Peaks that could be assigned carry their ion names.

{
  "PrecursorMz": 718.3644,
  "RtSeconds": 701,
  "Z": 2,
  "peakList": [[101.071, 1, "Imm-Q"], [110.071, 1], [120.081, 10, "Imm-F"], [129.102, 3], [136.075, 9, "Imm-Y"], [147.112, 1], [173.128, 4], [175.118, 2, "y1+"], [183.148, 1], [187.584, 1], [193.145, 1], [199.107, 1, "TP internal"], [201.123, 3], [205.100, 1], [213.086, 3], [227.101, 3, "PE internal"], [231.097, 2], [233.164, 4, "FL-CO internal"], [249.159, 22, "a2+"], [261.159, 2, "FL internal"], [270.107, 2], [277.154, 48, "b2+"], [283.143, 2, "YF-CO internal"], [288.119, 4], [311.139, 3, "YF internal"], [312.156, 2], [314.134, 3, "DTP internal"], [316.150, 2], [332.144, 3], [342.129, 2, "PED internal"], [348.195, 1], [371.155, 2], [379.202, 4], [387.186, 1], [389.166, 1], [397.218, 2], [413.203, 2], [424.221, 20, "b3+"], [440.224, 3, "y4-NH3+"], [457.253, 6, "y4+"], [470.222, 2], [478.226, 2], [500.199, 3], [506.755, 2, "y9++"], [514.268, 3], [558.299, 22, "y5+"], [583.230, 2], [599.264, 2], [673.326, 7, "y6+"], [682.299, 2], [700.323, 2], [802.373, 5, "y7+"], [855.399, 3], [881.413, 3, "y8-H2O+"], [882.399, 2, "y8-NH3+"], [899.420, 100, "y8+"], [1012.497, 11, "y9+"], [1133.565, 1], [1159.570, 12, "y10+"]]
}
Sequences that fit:
* LYFLPEDTPQGR - 99%
PTMs: none | Molecular formula: C66H98N16O20 | Monoisotopic mass: 1434.7143 Da | Precursor error: -0.1 ppm | Measured neutral mass: 1434.714 Da

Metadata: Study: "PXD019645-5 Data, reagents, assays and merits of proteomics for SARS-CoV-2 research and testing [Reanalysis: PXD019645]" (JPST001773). The proteins had been digested by trypsin. Which instrument? Orbitrap Fusion Lumos.